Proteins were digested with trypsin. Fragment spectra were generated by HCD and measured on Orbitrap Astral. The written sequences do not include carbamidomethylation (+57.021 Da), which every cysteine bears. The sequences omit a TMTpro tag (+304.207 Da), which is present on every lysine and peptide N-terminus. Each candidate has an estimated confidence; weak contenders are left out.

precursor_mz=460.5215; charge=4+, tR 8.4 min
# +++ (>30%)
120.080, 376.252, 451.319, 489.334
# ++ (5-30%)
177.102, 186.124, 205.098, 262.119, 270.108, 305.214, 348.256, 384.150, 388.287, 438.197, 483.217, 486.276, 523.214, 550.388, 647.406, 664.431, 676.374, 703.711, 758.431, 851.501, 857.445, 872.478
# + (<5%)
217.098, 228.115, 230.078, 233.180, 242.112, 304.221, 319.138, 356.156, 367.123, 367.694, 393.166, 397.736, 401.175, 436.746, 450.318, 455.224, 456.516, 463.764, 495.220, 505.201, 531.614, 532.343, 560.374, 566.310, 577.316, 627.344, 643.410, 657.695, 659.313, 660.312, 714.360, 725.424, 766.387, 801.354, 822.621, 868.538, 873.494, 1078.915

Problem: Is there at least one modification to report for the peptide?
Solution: Negative.

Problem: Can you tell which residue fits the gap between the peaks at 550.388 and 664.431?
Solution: With a residue mass of 114.043, asparagine (N) matches the gap of 114.043.

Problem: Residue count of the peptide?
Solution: A total of 12 residues.

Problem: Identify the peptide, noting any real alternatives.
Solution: {"ALPGDNVGFNVK": "99%"}

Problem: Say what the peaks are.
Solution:
mz,ion
120.080,immonium F
177.102,internal GF-CO
205.098,internal GF
230.078,internal DN
262.119,internal FN
270.108,internal PGD
305.214,tag ion
319.138,internal GFN
348.256,a1
376.252,b1
384.150,internal PGDN
397.736,y4-NH3²⁺
451.319,y1
483.217,internal PGDNV
489.334,b2
550.388,y2
627.344,y9²⁺
643.410,b4
647.406,y3-NH3
664.431,y3
758.431,b5
851.501,y5-NH3
872.478,b6

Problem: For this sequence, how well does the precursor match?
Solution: +1.2 ppm, based on a calculated m/z of 460.5210.

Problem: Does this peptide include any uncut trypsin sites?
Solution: No site was missed.

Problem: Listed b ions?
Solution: b1, b2, b4, b5 and b6.

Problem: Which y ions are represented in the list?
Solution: y1, y2, y3 and y9.